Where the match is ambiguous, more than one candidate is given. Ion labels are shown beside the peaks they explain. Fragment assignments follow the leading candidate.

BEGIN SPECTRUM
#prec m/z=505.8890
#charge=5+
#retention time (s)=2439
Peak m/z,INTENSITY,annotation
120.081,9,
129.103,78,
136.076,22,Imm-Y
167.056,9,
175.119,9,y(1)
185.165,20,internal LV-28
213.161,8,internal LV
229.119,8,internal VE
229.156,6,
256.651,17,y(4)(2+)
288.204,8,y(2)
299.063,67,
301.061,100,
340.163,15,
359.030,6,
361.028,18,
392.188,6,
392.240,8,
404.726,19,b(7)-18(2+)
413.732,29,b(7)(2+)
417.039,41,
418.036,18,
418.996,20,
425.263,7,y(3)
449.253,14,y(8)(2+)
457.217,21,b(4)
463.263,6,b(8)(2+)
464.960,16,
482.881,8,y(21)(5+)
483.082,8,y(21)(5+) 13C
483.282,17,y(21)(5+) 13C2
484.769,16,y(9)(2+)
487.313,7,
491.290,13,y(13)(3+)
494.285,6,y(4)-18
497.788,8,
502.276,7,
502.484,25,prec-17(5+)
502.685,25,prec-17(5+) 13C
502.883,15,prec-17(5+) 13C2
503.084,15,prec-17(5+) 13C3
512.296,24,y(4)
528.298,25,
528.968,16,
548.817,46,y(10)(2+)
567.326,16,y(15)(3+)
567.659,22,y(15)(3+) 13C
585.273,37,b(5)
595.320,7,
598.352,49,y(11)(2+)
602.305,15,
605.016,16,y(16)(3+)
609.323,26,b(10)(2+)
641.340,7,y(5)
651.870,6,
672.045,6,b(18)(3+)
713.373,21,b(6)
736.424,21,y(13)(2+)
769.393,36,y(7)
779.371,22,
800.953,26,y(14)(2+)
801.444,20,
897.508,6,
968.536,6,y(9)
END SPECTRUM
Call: DRANQKLVEYIVKAKGAESHLR
Confidence: very strong, 99%
Elemental formula: C110H185N35O33
Share of listed intensity explained: 56%
Measured neutral mass: 2524.409 Da
Residues whose order the peaks leave open: R2-N4, G16-A17

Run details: The sample originates from Homo sapiens. The peptides result from digestion with trypsin. Fragmentation method: HCD.